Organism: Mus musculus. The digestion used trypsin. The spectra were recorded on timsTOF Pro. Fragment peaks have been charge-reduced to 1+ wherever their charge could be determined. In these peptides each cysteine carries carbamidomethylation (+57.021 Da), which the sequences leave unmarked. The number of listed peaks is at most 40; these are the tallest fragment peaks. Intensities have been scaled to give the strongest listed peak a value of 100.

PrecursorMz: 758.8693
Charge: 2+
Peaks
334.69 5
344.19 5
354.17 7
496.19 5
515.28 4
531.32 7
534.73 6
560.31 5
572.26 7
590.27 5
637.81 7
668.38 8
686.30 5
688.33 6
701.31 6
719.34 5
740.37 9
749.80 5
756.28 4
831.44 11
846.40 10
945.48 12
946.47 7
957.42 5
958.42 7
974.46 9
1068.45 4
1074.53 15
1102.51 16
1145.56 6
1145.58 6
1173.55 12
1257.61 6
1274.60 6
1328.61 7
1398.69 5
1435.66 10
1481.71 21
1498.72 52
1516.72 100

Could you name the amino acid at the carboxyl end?
Arginine, R.

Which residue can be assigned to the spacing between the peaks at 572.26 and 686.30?
Gap of 114.04 observed, consistent with residue mass 114.04 for asparagine (N).

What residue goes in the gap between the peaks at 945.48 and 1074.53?
Measured gap 129.05 versus residue mass 129.04: a match to glutamate (E).

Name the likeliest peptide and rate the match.
ELEAENYHDIKR
Est. probability: 99%

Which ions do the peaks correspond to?
| m/z | ion |
|---|---|
| 354.17 | b3-18 |
| 531.32 | y4 |
| 572.26 | b5 |
| 637.81 | y10^2 |
| 668.38 | y5 |
| 686.30 | b6 |
| 831.44 | y6 |
| 945.48 | y7 |
| 1074.53 | y8 |
| 1145.56 | y9 |
| 1274.60 | y10 |
| 1516.72 | precursor |

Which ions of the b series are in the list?
b5 and b6.